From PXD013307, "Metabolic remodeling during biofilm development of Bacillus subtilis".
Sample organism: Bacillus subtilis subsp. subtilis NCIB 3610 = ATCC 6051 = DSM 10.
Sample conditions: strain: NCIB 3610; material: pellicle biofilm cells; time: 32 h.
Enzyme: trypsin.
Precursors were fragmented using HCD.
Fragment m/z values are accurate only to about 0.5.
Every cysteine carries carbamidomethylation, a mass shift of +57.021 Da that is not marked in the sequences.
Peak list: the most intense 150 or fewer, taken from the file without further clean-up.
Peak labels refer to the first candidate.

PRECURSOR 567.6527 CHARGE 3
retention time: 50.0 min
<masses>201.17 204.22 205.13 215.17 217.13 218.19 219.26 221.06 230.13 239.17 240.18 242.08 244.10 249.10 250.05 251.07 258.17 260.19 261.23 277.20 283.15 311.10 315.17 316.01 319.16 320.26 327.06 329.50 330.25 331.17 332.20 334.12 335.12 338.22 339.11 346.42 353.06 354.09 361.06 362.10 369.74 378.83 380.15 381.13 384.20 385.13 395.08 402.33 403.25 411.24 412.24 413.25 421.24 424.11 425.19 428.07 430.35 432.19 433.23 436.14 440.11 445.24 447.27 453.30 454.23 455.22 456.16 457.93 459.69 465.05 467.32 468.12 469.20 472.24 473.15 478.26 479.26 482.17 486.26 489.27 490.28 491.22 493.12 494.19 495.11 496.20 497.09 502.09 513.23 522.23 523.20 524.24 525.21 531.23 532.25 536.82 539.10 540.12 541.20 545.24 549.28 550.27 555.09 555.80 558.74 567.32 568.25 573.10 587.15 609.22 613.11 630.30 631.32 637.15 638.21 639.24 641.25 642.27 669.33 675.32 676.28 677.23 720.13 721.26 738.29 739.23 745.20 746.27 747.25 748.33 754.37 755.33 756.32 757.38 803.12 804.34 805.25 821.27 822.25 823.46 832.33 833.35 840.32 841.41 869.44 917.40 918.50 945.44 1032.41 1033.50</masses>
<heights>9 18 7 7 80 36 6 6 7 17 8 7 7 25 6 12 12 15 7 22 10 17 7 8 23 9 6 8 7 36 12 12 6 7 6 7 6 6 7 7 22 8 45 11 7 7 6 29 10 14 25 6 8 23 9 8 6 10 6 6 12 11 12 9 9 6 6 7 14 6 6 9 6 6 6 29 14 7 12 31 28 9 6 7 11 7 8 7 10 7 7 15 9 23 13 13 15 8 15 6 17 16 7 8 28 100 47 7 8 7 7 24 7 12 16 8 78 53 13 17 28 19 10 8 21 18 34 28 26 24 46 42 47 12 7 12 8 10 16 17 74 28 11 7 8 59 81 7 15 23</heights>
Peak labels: y2 260.19, y3 331.17, y4 402.33, y5 531.23, y6 630.30, y7 745.20, y8 832.33, y9 945.44, y10 1032.41, b2 242.08, b4 412.24, b5 541.20, b6 669.33, b7 756.32, b7^2 378.83, b8 869.44, b5-NH3 524.24, y5-H2O or a5 513.23, y4 M+1 403.25, b4 M+1 413.25, y6 M+1 631.32, b7 M+1 757.38, y8 M+1 833.35
Candidate peptides:
- KIGIEQSLSDVEAALK - 99%
Mass error: +0.4 ppm
Explained intensity: 19%
Bonds covered: 12 of 15
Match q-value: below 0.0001
Protein: UPF0180 protein YkuS (ykuS, O34783)
Position in protein: 4-19
Precursor neutral mass: 1699.936 Da
Order taken from the database: K1-I2, G3-I4, L15-K16